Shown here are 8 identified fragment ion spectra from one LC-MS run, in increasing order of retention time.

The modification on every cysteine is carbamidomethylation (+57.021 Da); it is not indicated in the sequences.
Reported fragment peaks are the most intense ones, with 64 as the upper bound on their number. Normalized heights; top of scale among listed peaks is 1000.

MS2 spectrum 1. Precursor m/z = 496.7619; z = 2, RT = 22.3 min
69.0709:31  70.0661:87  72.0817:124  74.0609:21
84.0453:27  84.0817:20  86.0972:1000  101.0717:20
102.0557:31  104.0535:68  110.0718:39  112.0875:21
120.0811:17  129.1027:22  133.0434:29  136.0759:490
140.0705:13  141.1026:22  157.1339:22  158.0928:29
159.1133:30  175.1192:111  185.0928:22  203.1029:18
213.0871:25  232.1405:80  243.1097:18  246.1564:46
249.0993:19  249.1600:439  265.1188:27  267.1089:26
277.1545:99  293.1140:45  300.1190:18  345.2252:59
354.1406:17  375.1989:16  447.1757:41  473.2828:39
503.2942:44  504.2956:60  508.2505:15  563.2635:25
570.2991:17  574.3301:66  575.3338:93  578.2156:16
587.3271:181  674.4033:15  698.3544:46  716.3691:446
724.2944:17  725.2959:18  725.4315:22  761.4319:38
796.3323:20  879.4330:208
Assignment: IYENQLGR - near certain
Mods: none | Elemental formula: C43H69N13O14 | Bonds covered: 7 of 7 | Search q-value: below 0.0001 | Protein: Metal-dependent carboxypeptidase (Pden_3700, A1B8C3) | Position in protein: 290-297 | Order not shown by the fragments: none
Explained peaks: 84.0453 immonium E-H2O; 86.0972 immonium L/I; 101.0717 immonium Q; 102.0557 immonium E; 112.0875 immonium R-NH3; 136.0759 immonium Y; 158.0928 y1-NH3; 175.1192 y1; 232.1405 y2; 243.1097 internal-NQ; 249.1600 a2; 265.1188 internal-YE-CO; 277.1545 b2; 293.1140 internal-YE; 345.2252 y3; 473.2828 y4; 570.2991 y5-NH3; 587.3271 y5; 698.3544 y6-H2O; 716.3691 y6; 879.4330 y7
Likely co-fragmented peptide: DHGHMLACGMEAR [z=3] - 246.1564 y2; 375.1989 y3; 447.1757 b4; 563.2635 y5; 578.2156 b5

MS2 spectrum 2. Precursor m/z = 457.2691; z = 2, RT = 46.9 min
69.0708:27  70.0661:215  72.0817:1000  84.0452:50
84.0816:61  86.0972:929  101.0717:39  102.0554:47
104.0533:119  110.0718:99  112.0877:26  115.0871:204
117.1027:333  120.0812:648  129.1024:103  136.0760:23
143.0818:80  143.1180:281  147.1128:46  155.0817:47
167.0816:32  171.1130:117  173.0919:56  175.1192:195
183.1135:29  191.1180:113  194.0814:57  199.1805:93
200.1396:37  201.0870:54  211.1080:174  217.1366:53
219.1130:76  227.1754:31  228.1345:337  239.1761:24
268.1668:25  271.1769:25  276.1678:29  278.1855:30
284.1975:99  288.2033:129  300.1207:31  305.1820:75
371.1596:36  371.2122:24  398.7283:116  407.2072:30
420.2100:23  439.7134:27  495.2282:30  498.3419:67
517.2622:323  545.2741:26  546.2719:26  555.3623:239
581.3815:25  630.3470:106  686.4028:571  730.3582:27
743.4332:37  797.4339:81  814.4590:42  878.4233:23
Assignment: VQMGPIIR - near certain
Mods: none | Elemental formula: C40H72N12O10S | Bonds covered: 6 of 7 | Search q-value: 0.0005 | Protein: 3-methylmercaptopropionyl-CoA dehydrogenase (Pden_0434, A1AZ54) | Position in protein: 320-327 | Order not shown by the fragments: P5-I6
Explained peaks: 70.0661 immonium P; 72.0817 immonium V; 84.0452 immonium Q-NH3; 86.0972 immonium L/I; 101.0717 immonium Q; 104.0533 immonium M; 112.0877 immonium R-NH3; 155.0817 internal-GP; 175.1192 y1; 199.1805 internal-II-CO; 200.1396 a2; 211.1080 b2-NH3; 227.1754 internal-II; 228.1345 b2; 268.1668 internal-GPI; 271.1769 y2-NH3; 278.1855 y5++; 288.2033 y2; 498.3419 y4; 555.3623 y5; 686.4028 y6; 797.4339 y7-NH3; 814.4590 y7

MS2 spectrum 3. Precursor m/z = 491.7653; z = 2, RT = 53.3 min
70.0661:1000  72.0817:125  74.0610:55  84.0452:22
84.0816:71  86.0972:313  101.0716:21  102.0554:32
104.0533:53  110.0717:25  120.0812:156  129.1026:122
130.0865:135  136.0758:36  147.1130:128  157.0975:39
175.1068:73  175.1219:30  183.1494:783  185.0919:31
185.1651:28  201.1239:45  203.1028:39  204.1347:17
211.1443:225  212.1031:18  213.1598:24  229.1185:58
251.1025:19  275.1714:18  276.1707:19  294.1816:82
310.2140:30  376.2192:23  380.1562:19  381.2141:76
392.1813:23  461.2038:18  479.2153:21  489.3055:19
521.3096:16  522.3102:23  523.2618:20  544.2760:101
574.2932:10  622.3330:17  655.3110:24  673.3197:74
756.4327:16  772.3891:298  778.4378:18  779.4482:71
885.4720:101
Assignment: PIVEYSFK - very likely
Mods: none | Elemental formula: C48H71N9O13 | Bonds covered: 7 of 7 | Order not shown by the fragments: none
Explained peaks: 70.0661 immonium P; 72.0817 immonium V; 84.0452 immonium E-H2O; 84.0816 immonium K-NH3; 86.0972 immonium L/I; 102.0554 immonium E; 120.0812 immonium F; 129.1026 y1-H2O; 130.0865 y1-NH3; 136.0758 immonium Y; 147.1130 y1; 183.1494 a2; 185.1651 internal-IV-CO; 201.1239 internal-VE-CO; 211.1443 b2; 213.1598 internal-IV; 229.1185 internal-VE; 251.1025 internal-YS; 276.1707 y2-H2O; 294.1816 y2; 310.2140 b3; 381.2141 y3; 392.1813 internal-VEY; 479.2153 internal-VEYS; 544.2760 y4; 655.3110 y5-H2O; 673.3197 y5; 772.3891 y6; 885.4720 y7

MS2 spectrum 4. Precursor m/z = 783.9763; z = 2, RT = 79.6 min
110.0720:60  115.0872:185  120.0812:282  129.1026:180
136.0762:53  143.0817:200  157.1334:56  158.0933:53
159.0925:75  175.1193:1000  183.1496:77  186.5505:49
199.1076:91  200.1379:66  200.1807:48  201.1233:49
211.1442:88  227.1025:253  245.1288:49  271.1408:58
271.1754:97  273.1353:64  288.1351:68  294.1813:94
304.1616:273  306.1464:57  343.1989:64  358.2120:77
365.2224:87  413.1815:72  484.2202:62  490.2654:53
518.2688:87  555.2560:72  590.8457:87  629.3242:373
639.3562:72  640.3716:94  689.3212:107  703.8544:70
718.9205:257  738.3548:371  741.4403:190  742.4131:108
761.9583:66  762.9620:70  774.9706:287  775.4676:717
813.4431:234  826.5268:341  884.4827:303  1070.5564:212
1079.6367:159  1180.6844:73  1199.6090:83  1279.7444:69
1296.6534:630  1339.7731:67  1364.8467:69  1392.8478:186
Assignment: IPFLNRPATVAVLR - very likely
Mods: none | Elemental formula: C73H123N21O17 | Bonds covered: 6 of 13 | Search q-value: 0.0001 | Protein: Peptidase S49 (Pden_2309, A1B4F6) | Position in protein: 3-16 | Order not shown by the fragments: I1-P2, L4-R6, P7-A11
Explained peaks: 120.0812 immonium F; 158.0933 y1-NH3; 175.1193 y1; 183.1496 a2; 201.1233 internal-TV; 211.1442 b2; 245.1288 internal-PF; 271.1754 y2-NH3; 343.1989 internal-ATVA; 358.2120 b3; 590.8457 b11++; 640.3716 b12++; 718.9205 y13-NH3++; 741.4403 b6; 774.9706 prec-H2O++; 775.4676 prec-NH3++; 1079.6367 y10-NH3; 1180.6844 b11; 1279.7444 b12; 1339.7731 y12-NH3; 1364.8467 a13; 1392.8478 b13

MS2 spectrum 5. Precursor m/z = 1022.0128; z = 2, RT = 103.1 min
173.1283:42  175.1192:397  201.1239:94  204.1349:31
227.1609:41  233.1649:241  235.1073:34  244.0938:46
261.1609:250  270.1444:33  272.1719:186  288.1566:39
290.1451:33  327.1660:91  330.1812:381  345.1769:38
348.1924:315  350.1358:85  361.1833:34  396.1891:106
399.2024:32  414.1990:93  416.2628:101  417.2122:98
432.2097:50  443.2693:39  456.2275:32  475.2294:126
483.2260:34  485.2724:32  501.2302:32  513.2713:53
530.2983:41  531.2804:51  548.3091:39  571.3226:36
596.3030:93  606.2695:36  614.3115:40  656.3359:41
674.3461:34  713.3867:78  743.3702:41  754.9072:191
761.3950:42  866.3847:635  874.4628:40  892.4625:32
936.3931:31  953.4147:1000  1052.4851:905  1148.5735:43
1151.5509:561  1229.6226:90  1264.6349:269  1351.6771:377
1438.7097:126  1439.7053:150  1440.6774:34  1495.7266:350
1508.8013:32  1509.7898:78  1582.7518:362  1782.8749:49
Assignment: LFSLSGSSLVVSPYMNADR - near certain
Mods: none | Elemental formula: C90H143N23O29S | Bonds covered: 16 of 18 | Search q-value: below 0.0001 | Protein: Heat-inducible transcription repressor HrcA (hrcA, A1AXY2) | Position in protein: 294-312 | Order not shown by the fragments: L1-F2, P13-Y14
Explained peaks: 173.1283 internal-SL-CO; 175.1192 y1; 201.1239 internal-SL; 233.1649 a2; 235.1073 internal-FS; 261.1609 b2; 270.1444 internal-SLS-H2O; 288.1566 internal-SLS; 290.1451 y2; 330.1812 b3-H2O; 345.1769 internal-SLSG; 348.1924 b3; 361.1833 y3; 443.2693 b4-H2O; 475.2294 y4; 530.2983 b5-H2O; 548.3091 b5; 606.2695 y5; 674.3461 b7-H2O; 761.3950 b8-H2O; 866.3847 y7; 874.4628 b9-H2O; 936.3931 y8-NH3; 953.4147 y8; 1052.4851 y9; 1151.5509 y10; 1264.6349 y11; 1351.6771 y12; 1438.7097 y13; 1439.7053 y13 isotope; 1495.7266 y14; 1582.7518 y15; 1782.8749 y17

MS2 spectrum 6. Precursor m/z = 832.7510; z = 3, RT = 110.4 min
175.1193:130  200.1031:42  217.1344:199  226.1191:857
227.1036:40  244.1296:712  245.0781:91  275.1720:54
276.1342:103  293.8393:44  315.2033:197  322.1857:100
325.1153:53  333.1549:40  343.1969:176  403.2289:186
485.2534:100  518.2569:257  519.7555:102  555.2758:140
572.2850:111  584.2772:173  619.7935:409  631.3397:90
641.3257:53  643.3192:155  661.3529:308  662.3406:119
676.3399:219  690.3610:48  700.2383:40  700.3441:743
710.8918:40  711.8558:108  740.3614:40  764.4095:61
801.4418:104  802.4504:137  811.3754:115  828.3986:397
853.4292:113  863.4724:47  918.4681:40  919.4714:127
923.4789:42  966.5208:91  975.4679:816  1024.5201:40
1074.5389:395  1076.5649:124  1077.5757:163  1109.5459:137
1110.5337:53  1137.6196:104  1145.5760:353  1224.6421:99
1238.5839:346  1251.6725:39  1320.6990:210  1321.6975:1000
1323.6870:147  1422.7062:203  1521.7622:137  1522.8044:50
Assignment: APLNRPDVMDEIAVFQGASYFR - near certain
Mods: none | Elemental formula: C112H170N30O33S | Bonds covered: 14 of 21 | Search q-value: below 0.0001 | Protein: Glucans biosynthesis protein G (Pden_1314, A1B1M5) | Position in protein: 175-196 | Order not shown by the fragments: A1-D7, M9-D10
Explained peaks: 175.1193 y1; 245.0781 internal-DE; 276.1342 internal-FQ; 322.1857 y2; 333.1549 internal-FQG; 485.2534 y3; 555.2758 b10++; 572.2850 y4; 619.7935 b11++; 643.3192 y5; 676.3399 b12++; 700.3441 y6; 711.8558 b13++; 764.4095 b7; 811.3754 y7-NH3; 828.3986 y7; 863.4724 b8; 918.4681 b17-H2O++; 975.4679 y8; 1074.5389 y9; 1109.5459 b10; 1145.5760 y10; 1238.5839 b11; 1422.7062 b13; 1521.7622 b14
Likely co-fragmented peptide: GSVVPFFQGLIDQGAK [z=2] - 244.1296 b3; 275.1720 y3; 343.1969 b4; 403.2289 y4; 518.2569 y5; 631.3397 y6; 919.4714 b9; 1320.6990 y12

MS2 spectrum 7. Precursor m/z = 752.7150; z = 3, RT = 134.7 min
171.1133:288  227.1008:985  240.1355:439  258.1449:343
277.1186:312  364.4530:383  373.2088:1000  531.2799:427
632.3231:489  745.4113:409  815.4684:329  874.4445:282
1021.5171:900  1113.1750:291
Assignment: ASVVDSTLESFVFEITGTPEK - very likely
Mods: none | Elemental formula: C101H158N22O36 | Bonds covered: 7 of 20 | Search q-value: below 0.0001 | Protein: Acetolactate synthase small subunit (Pden_2170, A1B418) | Position in protein: 138-158 | Order not shown by the fragments: A1-V3, V4-V12, G17-T18, P19-K21
Explained peaks: 227.1008 internal-PE; 240.1355 b3-H2O; 258.1449 b3; 277.1186 internal-FE; 373.2088 y3; 531.2799 y5; 632.3231 y6; 745.4113 y7; 874.4445 y8; 1021.5171 y9

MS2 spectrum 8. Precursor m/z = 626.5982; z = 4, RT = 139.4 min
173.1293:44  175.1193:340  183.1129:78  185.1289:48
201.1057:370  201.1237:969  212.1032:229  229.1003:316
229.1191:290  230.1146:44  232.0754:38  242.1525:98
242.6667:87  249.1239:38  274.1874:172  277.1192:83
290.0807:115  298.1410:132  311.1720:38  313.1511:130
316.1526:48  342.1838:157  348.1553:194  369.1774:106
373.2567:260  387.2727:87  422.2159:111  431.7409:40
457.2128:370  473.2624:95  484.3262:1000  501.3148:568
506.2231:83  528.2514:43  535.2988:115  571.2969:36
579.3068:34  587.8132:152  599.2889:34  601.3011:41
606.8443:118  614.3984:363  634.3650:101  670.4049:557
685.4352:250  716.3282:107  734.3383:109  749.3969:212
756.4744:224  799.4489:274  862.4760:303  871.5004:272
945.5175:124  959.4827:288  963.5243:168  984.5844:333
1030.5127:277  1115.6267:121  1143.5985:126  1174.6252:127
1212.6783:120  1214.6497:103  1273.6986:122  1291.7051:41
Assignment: NGIHIVDLTQTVPMLDAALQVVR - near certain
Mods: none | Elemental formula: C110H187N31O33S | Bonds covered: 17 of 22 | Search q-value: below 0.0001 | Protein: Small ribosomal subunit protein uS2 (rpsB, A1B8E9) | Position in protein: 40-62 | Order not shown by the fragments: N1-H4, Q10-V12
Explained peaks: 173.1293 internal-TV-CO; 175.1193 y1; 183.1129 internal-TV-H2O; 185.1289 internal-AL; 201.1057 internal-PM-CO; 201.1237 internal-TV; 212.1032 internal-TQ-H2O; 229.1003 internal-PM; 230.1146 internal-TQ; 242.1525 internal-LQ; 274.1874 y2; 342.1838 internal-PML; 373.2567 y3; 422.2159 b4; 431.7409 b8++; 457.2128 internal-PMLD; 473.2624 b9-H2O++; 501.3148 y4; 528.2514 internal-PMLDA; 535.2988 b5; 587.8132 b11-H2O++; 599.2889 internal-PMLDAA; 606.8443 y11++; 614.3984 y5; 634.3650 b6; 685.4352 y6; 749.3969 b7; 756.4744 y7; 862.4760 b8; 871.5004 y8; 945.5175 b9-H2O; 963.5243 b9; 984.5844 y9; 1115.6267 y10; 1174.6252 b11-H2O; 1212.6783 y11; 1273.6986 b12-H2O; 1291.7051 b12
Likely co-fragmented peptide: DLSAFEALACEWPLVR [z=3] - 229.1191 b2; 316.1526 b3; 387.2727 y3; 484.3262 y4; 670.4049 y5; 734.3383 b7; 799.4489 y6; 959.4827 y7; 1030.5127 y8; 1143.5985 y9

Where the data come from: Origin (species): Paracoccus denitrificans PD1222. The peptides come from proteins digested with trypsin. Spectrometer: Q Exactive.